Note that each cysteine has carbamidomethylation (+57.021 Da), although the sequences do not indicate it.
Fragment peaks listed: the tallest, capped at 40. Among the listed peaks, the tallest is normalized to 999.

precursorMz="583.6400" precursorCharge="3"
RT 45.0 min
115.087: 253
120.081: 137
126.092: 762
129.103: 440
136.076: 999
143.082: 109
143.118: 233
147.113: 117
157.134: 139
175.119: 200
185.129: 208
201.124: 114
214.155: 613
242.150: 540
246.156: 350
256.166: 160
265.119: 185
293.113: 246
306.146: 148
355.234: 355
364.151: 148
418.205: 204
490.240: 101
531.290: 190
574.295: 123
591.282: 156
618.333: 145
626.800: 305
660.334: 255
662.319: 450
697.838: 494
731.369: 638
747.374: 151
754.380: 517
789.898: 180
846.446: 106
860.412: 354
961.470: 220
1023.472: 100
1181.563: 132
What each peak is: {"AA-CO internal": 115.09, "imm. Y": 136.08, "AA internal": 143.08, "a1": 143.12, "AL-CO internal": 157.13, "y1": 175.12, "AL internal": 185.13, "a2": 214.16, "b2": 242.15, "ALA internal": 256.17, "b3": 355.23, "y4": 490.24, "y10^2": 591.28, "y5": 618.33, "y11^2": 626.80, "y12^2": 662.32, "y13^2": 697.84, "y6": 747.37, "y14^2": 754.38, "y15^2": 789.90, "y7": 846.45, "y8": 961.47, "y10": 1181.56}
Ranking: {"[+42.0106]-KALAAAGYDVEKNNSR": "85%", "anything else": "15%"}
Modified residues: acetylation on the N-terminus | Precursor error: +7.3 ppm | Intensity explained: 60% | Neutral mass: 1747.898 Da | Stretches of unproven order: G7-Y8, N13-S15

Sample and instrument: Sample source (organism): Homo sapiens. Recorded for this sample: strain: K562; material: nuclear fraction; extract: total protein; method: nanoLC-MS/MS Q Exactive Plus, data-dependent. Proteolysis was carried out with trypsin. The fragmentation method was HCD.